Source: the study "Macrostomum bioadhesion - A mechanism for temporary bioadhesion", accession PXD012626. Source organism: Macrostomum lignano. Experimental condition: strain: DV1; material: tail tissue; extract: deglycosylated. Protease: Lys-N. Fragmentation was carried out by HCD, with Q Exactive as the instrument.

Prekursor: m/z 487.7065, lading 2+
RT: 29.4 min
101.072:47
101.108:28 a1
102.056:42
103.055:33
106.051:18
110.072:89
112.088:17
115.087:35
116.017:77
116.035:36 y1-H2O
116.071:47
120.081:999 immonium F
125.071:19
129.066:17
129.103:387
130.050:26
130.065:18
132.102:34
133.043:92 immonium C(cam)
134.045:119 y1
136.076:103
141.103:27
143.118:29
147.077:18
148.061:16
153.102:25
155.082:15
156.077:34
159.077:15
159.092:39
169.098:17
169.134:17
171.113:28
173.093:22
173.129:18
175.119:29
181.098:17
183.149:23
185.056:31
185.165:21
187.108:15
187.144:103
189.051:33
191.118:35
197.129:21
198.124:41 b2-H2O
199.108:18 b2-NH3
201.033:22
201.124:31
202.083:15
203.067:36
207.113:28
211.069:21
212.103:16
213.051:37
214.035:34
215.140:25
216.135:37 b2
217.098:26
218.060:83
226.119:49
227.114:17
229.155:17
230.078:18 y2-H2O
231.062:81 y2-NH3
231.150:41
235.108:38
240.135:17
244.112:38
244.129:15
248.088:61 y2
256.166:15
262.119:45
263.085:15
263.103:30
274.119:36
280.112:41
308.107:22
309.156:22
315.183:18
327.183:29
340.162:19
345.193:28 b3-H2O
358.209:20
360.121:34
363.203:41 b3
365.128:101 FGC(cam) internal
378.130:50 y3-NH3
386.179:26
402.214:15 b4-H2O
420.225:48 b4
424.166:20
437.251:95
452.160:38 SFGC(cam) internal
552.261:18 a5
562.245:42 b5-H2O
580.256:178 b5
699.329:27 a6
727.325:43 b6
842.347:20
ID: KSFGC(cam)FND [confident, 99%]
PTMs: carbamidomethylation on C5
Elemental formula: C42H59N11O14S
Error: +2.1 ppm
Share of listed intensity explained: 44%
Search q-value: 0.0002